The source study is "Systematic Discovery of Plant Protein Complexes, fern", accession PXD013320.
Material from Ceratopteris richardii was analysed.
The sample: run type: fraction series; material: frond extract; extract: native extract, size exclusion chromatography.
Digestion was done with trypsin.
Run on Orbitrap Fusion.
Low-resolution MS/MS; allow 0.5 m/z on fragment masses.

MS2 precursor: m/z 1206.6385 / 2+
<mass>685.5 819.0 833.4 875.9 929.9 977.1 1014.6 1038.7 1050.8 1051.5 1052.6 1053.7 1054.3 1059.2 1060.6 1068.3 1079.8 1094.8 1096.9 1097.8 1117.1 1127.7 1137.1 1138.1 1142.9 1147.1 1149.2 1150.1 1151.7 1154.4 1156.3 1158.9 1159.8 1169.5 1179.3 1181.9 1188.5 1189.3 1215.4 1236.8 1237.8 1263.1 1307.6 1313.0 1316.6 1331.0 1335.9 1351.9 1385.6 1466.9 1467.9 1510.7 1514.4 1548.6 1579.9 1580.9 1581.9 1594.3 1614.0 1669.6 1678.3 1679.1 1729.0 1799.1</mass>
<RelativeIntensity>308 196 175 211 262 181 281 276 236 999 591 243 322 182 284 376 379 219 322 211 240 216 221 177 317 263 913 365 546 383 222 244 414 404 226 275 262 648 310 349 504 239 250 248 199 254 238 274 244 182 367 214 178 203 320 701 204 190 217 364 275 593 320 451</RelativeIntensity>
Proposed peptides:
1. DYGLVDAVIDDGKPGLVAPIGEAK - 99%
Modifications: none
Chemical formula: C108H174N26O36
Monoisotopic mass: 2411.2584 Da
Share of listed intensity explained: 25%
Protein: ATP-dependent Clp protease proteolytic subunit (KP509_13G060200, A0A8T2TG12)
Organism: Ceratopteris richardii
Stretches of unproven order: Y2-A7, G12-K13, P14-V17, P19-K24
Assigned peaks: 1051.5 = y11+ | 1149.2 = y23++ | 1679.1 = y17+ | 1052.6 = y11+ M+1 | 1799.1 = b18+ | 1236.8 = y13+ | 1579.9 = y16+ | 685.5 = y7+ | 1351.9 = y14+ | 1466.9 = y15+ | 833.4 = b8+